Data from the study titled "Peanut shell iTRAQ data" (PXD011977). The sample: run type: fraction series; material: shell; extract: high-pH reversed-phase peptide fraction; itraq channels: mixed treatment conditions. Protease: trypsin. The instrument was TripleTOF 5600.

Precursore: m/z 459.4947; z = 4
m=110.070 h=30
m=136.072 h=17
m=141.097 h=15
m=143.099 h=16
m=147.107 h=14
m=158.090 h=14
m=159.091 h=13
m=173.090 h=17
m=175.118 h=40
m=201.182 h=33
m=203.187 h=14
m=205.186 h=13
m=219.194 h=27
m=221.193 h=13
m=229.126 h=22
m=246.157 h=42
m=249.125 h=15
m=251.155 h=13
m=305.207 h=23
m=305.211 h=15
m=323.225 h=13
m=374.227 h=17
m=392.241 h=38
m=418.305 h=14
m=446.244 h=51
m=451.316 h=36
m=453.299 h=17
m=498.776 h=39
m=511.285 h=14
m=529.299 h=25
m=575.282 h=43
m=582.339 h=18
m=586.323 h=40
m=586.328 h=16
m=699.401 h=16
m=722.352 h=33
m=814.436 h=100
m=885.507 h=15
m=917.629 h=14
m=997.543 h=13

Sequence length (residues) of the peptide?
Residue count: 14.

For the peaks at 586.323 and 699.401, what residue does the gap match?
The distance between the peaks is 113.078, which fits the residue mass of leucine or isoleucine (L/I), 113.084.

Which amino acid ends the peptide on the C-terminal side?
R, that is, arginine.

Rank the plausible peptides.
[iTRAQ8plex]-SHGLDVTVFEAEAR (prob. 0.99)

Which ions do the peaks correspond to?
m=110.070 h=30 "imm(H)"
m=136.072 h=17 "?"
m=141.097 h=15 "?"
m=143.099 h=16 "?"
m=147.107 h=14 "?"
m=158.090 h=14 "y(1)-NH3"
m=159.091 h=13 "?"
m=173.090 h=17 "?"
m=175.118 h=40 "y(1)"
m=201.182 h=33 "?"
m=203.187 h=14 "?"
m=205.186 h=13 "?"
m=219.194 h=27 "?"
m=221.193 h=13 "?"
m=229.126 h=22 "y(2)-NH3"
m=246.157 h=42 "y(2)"
m=249.125 h=15 "?"
m=251.155 h=13 "?"
m=305.207 h=23 "?"
m=305.211 h=15 "intact tag"
m=323.225 h=13 "?"
m=374.227 h=17 "?"
m=392.241 h=38 "b(1)"
m=418.305 h=14 "?"
m=446.244 h=51 "y(4)"
m=451.316 h=36 "?"
m=453.299 h=17 "?"
m=498.776 h=39 "b(7)-H2O²⁺"
m=511.285 h=14 "b(2)-H2O"
m=529.299 h=25 "b(2)"
m=575.282 h=43 "y(5)"
m=582.339 h=18 "?"
m=586.323 h=40 "b(3)"
m=586.328 h=16 "?"
m=699.401 h=16 "b(4)"
m=722.352 h=33 "y(6)"
m=814.436 h=100 "b(5)"
m=885.507 h=15 "?"
m=917.629 h=14 "?"
m=997.543 h=13 "?"

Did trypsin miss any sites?
None were missed.

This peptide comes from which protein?
Protoporphyrinogen oxidase (Ahy_B06g084835, A0A444YSV7), residues 34 to 47 (not unique: other genes encoding it, 1).